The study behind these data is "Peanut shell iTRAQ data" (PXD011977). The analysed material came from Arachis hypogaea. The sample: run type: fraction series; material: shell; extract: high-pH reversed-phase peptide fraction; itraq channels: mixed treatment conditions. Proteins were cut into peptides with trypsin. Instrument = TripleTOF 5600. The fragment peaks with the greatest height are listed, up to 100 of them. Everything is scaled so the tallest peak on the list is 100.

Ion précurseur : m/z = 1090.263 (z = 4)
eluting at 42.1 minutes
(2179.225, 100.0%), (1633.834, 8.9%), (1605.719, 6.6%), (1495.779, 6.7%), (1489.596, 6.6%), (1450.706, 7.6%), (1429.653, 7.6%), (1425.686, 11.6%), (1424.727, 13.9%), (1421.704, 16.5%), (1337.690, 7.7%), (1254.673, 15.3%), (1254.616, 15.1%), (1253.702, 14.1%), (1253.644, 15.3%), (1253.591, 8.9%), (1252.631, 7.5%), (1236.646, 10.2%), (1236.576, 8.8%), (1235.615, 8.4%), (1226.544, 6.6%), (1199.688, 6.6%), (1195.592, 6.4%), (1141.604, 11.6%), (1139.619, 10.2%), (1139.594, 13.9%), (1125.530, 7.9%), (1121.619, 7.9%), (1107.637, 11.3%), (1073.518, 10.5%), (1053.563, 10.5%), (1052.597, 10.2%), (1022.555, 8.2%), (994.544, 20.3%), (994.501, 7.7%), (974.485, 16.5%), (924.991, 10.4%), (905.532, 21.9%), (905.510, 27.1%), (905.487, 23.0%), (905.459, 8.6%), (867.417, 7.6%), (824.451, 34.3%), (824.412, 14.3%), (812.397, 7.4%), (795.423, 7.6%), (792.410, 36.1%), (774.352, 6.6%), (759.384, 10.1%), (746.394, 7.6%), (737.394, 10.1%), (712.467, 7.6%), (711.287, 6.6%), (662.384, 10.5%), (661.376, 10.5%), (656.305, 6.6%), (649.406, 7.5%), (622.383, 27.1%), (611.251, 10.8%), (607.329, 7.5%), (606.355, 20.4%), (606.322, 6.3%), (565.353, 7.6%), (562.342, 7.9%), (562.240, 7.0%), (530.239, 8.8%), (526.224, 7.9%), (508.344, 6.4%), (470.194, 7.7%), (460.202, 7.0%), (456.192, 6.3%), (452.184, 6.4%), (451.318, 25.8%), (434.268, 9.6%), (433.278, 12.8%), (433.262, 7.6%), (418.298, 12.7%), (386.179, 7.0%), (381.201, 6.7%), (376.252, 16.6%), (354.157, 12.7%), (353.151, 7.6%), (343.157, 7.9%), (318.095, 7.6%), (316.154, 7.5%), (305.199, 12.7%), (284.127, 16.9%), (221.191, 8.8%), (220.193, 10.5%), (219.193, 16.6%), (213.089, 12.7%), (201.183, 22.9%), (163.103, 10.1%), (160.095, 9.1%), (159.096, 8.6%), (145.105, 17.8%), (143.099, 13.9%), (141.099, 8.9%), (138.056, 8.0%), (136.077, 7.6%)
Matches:
- (itraq8)-ATEWIFSNPDASVSSM(ox)DASASNTTSASNDVGLSDGGGK(itraq8) - 0.90
Chemical formula: C167[13C]14H285N49[15N]2O71S
Bond coverage: 14 of 37
Organism: Arachis hypogaea
Marked peaks: 451.318 [y1]; 508.344 [y2]; 565.353 [y3]; 622.383 [y4]; 737.394 [y5]; 824.451 [y6]; 994.544 [y8]; 376.252 [b1]; 606.355 [b3]; 792.410 [b4]; 905.510 [b5]; 1052.597 [b6]; 1139.594 [b7]; 1253.644 [b8]; 1121.619 [b7-H2O]; 1235.615 [b8-H2O]; 1236.646 [b8-NH3]; 284.127 [int. PDA]; 316.154 [int. LSD]